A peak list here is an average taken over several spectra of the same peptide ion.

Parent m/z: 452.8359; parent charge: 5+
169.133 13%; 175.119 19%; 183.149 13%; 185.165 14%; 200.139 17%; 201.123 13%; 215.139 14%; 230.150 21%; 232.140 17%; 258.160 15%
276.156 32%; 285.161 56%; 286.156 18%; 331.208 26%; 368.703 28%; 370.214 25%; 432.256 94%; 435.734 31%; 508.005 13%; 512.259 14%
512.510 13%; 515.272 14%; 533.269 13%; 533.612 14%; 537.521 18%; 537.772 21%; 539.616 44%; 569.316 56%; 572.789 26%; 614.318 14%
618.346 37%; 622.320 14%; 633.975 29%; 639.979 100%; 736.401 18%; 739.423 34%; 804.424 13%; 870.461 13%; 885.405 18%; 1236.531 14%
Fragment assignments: 175.12 is y1 +R | 232.14 is y2 +G | 331.21 is y3 +V | 432.26 is y4 +T | 569.32 is y5 +H | 285.16 is y5++ | 739.42 is y7 +GL | 370.21 is y7++ | 870.46 is y8 +M | 435.73 is y8++ | 539.62 is y14+++ | 639.98 is y17+++ +GED | 215.14 is b2 +IT | 614.32 is b11++ | 276.16 is y5-H2O++ | 201.12 is int TV | 230.15 is int TK | 258.16 is int RE-CO | 286.16 is int RE
Likeliest peptide: ITKGEDLREQGYMGLHTVGR
Match probability: 99%
Chemical formula: C96H158N30O31S
From protein: Peptidase B (pepB, P37095)
Residues: 146-165
Order not fixed by the main ion series: I1-T2, G4-D6, L7-G11, G14-L15

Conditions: The sample was sourced from Escherichia coli. Spectra were acquired by HCD fragmentation.